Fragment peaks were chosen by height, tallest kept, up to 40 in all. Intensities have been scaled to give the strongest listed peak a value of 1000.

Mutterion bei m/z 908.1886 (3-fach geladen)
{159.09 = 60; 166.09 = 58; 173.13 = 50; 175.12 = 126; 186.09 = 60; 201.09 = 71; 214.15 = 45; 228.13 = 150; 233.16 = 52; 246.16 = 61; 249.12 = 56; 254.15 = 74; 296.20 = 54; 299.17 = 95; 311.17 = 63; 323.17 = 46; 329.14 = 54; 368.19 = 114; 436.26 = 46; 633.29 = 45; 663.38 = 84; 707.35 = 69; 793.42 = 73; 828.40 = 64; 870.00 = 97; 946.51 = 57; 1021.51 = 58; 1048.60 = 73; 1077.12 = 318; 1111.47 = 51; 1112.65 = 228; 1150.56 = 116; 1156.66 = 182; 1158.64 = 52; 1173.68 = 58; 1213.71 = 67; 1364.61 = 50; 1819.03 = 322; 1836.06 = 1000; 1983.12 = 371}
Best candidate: LNASIAGLFPPQINIPLPPRPNLNR (fairly confident, 90%)
Molecular formula: C125H204N36O32
Share of listed intensity explained: 71%
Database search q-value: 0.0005
Organism: Homo sapiens
Precursor neutral mass: 2721.544 Da
Stretches of unproven order: L1-N2, S4-I5, P11-I15, P16-N24
Explained peaks:
175.12	y1
186.09	int NA
228.13	b2
299.17	b3
323.17	int PPQ
368.19	b4-18
436.26	int PPQI
663.38	int PPQINI
870.00	y15(2+)
1048.60	y18(2+)
1077.12	y19(2+)
1112.65	y20(2+)
1156.66	y10-17
1173.68	y10
1819.03	y16-17
1836.06	y16
1983.12	y17

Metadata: Source species: Homo sapiens. Conditions of this sample: material: cells; extract: streptavidin pull-down of biotinylated proteins. Peptides were produced with trypsin as the protease. Spectra were acquired on Q Exactive HF. These are deconvoluted peaks, so an ion of higher charge, the precursor included, can appear at its 1+ m/z.